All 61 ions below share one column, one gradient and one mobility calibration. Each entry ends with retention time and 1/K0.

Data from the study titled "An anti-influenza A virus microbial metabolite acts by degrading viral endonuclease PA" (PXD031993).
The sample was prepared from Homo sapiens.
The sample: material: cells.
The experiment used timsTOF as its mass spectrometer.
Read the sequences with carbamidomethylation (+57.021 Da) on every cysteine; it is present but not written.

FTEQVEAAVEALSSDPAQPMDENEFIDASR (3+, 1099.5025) RT 81.2 min; 1/K0 = 1.155
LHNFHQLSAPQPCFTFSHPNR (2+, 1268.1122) RT 38.9 min; 1/K0 = 1.336
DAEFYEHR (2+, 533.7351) RT 13.9 min; 1/K0 = 0.856
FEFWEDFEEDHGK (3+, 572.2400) RT 61.8 min; 1/K0 = 0.819
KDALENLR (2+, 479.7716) RT 15.1 min; 1/K0 = 0.845
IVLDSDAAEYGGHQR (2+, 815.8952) RT 24.7 min; 1/K0 = 1.132
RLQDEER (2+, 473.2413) RT 6.5 min; 1/K0 = 0.830
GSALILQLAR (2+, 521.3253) RT 56.0 min; 1/K0 = 0.857
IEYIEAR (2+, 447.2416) RT 22.7 min; 1/K0 = 0.825
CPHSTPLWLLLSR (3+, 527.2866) RT 70.2 min; 1/K0 = 0.790
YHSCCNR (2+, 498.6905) RT 0.9 min; 1/K0 = 0.809
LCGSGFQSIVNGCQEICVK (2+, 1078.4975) RT 53.2 min; 1/K0 = 1.222
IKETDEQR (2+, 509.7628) RT 6.3 min; 1/K0 = 0.863
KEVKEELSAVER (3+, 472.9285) RT 12.9 min; 1/K0 = 0.823
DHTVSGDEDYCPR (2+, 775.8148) RT 11.5 min; 1/K0 = 1.000
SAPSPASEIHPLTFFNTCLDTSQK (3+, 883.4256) RT 69.0 min; 1/K0 = 1.017
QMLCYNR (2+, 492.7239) RT 17.8 min; 1/K0 = 0.847
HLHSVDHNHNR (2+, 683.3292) RT 0.4 min; 1/K0 = 0.967
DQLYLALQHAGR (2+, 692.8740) RT 41.8 min; 1/K0 = 1.015
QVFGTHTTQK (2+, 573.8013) RT 7.9 min; 1/K0 = 0.914
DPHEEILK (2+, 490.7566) RT 14.2 min; 1/K0 = 0.852
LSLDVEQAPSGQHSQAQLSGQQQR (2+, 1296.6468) RT 31.6 min; 1/K0 = 1.311
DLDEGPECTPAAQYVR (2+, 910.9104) RT 40.4 min; 1/K0 = 1.099
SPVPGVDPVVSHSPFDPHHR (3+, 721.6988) RT 38.0 min; 1/K0 = 0.922
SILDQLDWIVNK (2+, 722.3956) RT 84.8 min; 1/K0 = 0.995
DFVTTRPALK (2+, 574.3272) RT 27.4 min; 1/K0 = 0.904
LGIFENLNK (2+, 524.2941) RT 50.3 min; 1/K0 = 0.859
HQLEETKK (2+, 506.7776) RT 1.3 min; 1/K0 = 0.821
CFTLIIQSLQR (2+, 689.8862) RT 70.4 min; 1/K0 = 0.992
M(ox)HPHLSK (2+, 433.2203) RT 3.1 min; 1/K0 = 0.792
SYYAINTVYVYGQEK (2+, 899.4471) RT 52.6 min; 1/K0 = 1.113
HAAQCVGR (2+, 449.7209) RT 3.9 min; 1/K0 = 0.782
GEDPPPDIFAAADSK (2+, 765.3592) RT 47.1 min; 1/K0 = 1.017
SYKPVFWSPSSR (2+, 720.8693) RT 39.2 min; 1/K0 = 0.985
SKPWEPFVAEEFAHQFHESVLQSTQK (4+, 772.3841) RT 68.5 min; 1/K0 = 0.974
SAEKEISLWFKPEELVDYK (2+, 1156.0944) RT 69.0 min; 1/K0 = 1.289
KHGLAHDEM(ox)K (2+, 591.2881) RT 0.4 min; 1/K0 = 0.895
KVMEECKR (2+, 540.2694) RT 3.2 min; 1/K0 = 0.854
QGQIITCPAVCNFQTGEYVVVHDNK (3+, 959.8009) RT 55.9 min; 1/K0 = 1.088
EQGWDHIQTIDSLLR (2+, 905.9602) RT 65.2 min; 1/K0 = 1.121
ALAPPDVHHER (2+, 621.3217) RT 10.6 min; 1/K0 = 0.927
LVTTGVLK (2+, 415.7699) RT 26.9 min; 1/K0 = 0.785
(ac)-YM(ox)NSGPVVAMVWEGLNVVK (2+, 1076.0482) RT 78.0 min; 1/K0 = 1.252
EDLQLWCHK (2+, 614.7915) RT 33.6 min; 1/K0 = 0.929
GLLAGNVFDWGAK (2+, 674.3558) RT 74.1 min; 1/K0 = 0.964
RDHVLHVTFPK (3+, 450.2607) RT 22.0 min; 1/K0 = 0.823
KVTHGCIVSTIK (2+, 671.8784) RT 10.9 min; 1/K0 = 0.994
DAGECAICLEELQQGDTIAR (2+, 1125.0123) RT 59.1 min; 1/K0 = 1.234
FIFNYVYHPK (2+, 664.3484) RT 51.5 min; 1/K0 = 1.004
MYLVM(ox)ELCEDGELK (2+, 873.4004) RT 79.5 min; 1/K0 = 1.122
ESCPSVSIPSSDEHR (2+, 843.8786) RT 20.6 min; 1/K0 = 1.052
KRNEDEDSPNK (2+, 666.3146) RT 0.3 min; 1/K0 = 0.912
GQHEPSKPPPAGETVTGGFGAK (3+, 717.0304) RT 18.0 min; 1/K0 = 0.895
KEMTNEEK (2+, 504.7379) RT 1.3 min; 1/K0 = 0.835
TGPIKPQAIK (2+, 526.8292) RT 12.2 min; 1/K0 = 0.908
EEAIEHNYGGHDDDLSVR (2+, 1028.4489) RT 20.4 min; 1/K0 = 1.154
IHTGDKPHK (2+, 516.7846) RT 0.4 min; 1/K0 = 0.883
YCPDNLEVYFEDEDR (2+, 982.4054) RT 62.3 min; 1/K0 = 1.141
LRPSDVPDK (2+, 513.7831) RT 9.3 min; 1/K0 = 0.859
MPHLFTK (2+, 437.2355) RT 26.6 min; 1/K0 = 0.790
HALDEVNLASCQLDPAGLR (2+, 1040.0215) RT 53.8 min; 1/K0 = 1.199